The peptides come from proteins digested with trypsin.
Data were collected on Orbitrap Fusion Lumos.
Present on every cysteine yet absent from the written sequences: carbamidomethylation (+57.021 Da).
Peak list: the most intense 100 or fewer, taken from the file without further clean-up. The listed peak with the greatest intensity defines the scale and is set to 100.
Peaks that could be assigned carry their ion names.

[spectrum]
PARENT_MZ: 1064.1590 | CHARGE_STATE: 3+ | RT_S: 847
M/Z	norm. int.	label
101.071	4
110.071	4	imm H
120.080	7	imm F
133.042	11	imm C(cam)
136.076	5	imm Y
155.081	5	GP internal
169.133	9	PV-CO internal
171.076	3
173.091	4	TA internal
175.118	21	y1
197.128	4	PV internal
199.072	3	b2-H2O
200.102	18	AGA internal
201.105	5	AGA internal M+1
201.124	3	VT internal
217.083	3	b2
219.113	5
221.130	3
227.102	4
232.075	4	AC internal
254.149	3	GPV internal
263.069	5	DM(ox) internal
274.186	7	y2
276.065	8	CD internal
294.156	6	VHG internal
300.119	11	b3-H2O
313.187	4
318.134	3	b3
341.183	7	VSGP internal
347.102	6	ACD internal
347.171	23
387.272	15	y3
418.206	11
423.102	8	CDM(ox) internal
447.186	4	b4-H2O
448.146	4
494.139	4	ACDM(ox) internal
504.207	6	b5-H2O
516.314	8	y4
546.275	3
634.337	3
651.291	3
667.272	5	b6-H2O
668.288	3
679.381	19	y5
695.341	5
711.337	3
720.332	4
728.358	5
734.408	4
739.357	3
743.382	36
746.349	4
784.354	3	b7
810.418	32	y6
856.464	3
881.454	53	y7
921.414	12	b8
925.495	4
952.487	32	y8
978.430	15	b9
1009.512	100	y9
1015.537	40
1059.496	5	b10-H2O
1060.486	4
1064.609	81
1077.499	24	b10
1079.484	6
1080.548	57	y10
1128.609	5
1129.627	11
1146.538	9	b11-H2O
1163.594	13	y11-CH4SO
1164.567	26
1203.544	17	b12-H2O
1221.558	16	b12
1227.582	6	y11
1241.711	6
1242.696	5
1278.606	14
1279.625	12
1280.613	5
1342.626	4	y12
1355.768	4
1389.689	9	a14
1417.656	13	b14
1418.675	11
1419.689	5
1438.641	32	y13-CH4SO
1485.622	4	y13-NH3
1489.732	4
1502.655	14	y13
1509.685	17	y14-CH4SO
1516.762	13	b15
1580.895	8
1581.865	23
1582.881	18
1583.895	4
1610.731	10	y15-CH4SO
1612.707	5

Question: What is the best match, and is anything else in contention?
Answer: ESTFGYVHGVSGPVVTACDM(ox)AGAAMYELVR [almost certain, 99%]

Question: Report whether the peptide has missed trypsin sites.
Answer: No missed cleavages.

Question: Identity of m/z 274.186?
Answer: m/z 274.186 is y2: the last 2 residues (VR), charge 1+.

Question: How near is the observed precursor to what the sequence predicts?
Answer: The calculated m/z comes out at 1064.1596, for an error of -0.6 ppm.

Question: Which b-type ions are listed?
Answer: b2, b3, b7, b8, b9, b10, b12, b14 and b15.